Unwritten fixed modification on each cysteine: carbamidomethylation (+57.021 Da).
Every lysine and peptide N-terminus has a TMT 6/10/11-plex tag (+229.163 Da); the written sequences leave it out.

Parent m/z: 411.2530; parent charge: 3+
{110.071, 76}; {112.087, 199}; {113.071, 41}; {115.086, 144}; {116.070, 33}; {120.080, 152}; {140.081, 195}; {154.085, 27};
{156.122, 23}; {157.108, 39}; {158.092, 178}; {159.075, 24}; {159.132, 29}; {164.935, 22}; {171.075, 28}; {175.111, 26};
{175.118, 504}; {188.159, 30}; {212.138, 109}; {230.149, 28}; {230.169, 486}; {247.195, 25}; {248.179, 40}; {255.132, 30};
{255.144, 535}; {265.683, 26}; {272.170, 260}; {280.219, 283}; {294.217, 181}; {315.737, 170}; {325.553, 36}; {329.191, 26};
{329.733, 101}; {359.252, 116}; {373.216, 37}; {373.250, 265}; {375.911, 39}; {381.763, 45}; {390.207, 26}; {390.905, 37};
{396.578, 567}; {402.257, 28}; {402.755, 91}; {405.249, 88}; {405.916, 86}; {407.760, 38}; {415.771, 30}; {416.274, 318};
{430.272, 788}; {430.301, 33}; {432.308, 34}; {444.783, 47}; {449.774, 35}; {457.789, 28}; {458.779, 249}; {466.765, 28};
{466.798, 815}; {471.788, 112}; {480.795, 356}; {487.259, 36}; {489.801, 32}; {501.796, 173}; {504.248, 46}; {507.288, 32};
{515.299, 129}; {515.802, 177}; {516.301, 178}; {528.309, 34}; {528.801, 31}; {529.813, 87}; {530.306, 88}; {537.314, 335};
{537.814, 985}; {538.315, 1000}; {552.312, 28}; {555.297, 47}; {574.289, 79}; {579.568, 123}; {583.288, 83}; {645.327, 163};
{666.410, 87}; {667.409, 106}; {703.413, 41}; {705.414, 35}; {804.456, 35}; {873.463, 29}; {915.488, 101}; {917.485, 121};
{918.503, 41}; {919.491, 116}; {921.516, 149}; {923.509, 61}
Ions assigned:
m/z 175.118: y1
m/z 272.170: y2
m/z 373.216: y3
m/z 487.259: y4
m/z 574.289: y5
m/z 645.327: y6
m/z 294.217: b1++
m/z 329.733: b2++
m/z 373.250: b3++
m/z 430.272: b4++
m/z 480.795: b5++
m/z 157.108: y1-H2O
m/z 158.092: y1-NH3
m/z 255.144: y2-NH3
m/z 471.788: b5-H2O++
m/z 405.249: prec-H2O+++
m/z 112.087: imm R-NH3
m/z 230.169: tag ion
Top candidate: KASNTPR
Estimated probability: 0.99
Chemical formula: C47[13C]8H96N14[15N]2O15 | Mass error: -6.4 ppm | Explained intensity: 33% | Bond coverage: 6 of 6 | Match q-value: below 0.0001 | Taxon: Mus musculus | Order not fixed by the main ion series: none

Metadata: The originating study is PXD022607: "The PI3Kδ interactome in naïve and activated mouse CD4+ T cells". In terms of species, the sample is from Mus musculus. Enzymatic digestion was performed using trypsin. The measurements used Q Exactive Plus as the mass spectrometer and HCD for fragmentation.